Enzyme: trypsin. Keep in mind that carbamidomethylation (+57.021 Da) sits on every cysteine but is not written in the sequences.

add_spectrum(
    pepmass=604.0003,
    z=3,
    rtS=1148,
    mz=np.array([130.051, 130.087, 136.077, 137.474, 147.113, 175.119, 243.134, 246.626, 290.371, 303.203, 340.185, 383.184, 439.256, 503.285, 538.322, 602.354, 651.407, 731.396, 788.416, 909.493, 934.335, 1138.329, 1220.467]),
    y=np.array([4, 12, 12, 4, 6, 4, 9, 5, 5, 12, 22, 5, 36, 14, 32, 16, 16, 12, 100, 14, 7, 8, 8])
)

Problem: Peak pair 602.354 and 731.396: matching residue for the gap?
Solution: The peaks are 129.042 apart, matching glutamate (E) with residue mass 129.043.

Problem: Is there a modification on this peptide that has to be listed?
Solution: Nope.

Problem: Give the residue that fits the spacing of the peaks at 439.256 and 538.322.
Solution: Between the peaks lies a gap of 99.066, matching valine (V), for which the residue mass is 99.068.

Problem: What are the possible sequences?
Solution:
1. PLEVVLEELGEVAEGVK (99%)

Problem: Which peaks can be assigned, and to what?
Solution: 130.09 -> y1-NH3; 147.11 -> y1; 243.13 -> int(LE); 303.20 -> y3; 340.19 -> b3; 439.26 -> b4; 503.29 -> y5; 538.32 -> b5; 602.35 -> y6; 651.41 -> b6; 731.40 -> y7; 788.42 -> y8; 909.49 -> b8

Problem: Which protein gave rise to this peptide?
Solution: Glycerol-3-phosphate dehydrogenase [NAD(P)+] (gpsA, O25614, Helicobacter pylori), residues 254 to 270.